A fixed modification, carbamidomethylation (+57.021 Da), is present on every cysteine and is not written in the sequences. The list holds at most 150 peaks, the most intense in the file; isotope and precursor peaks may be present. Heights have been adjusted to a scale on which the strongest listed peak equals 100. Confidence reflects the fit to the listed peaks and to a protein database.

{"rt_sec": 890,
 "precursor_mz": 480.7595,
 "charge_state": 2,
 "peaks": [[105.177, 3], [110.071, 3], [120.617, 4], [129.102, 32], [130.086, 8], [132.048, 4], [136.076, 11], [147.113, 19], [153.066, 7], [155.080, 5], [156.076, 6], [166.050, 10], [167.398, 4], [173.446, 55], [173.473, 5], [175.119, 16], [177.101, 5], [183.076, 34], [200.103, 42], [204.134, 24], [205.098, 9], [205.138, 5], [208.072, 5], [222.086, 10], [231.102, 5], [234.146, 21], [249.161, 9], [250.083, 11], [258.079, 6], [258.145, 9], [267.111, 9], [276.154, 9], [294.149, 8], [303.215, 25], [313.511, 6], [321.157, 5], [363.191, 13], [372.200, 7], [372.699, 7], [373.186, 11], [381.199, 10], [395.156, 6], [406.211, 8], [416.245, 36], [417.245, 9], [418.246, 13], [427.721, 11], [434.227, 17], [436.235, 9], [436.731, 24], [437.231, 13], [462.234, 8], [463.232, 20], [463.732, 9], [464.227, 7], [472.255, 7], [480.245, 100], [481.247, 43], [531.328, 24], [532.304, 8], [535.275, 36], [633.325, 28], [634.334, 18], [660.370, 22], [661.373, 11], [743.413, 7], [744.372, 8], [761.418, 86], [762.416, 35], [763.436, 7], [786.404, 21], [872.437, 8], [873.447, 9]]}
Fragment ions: y1 147.113, y2 303.215, y3 418.246, y4 531.328, y5 660.370, y6 761.418, b2 200.103, y1-H2O 129.102, y1-NH3 130.086, y6-H2O 743.413, y6-NH3^2+ 372.699, y7-H2O^2+ 436.235, y7-NH3^2+ 436.731, b2-NH3 183.076, y7-NH3^2+ M+1 437.231, y5 M+1 661.373, y6 M+1 762.416
Top hit: AQTELDRK (99%)
Molecular formula: C39H69N13O15
Calculated mass: 959.5036 Da
Precursor error: +0.9 ppm
Backbone bonds with an ion: 6 of 7
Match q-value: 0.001
Measured neutral mass: 959.504 Da

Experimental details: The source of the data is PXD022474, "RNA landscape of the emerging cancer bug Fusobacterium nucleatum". The sample comes from Fusobacterium nucleatum subsp. nucleatum ATCC 23726. Experimental condition: strain: ATCC 23726. Protein digestion was performed with trypsin. Data were collected with HCD fragmentation on Orbitrap Fusion.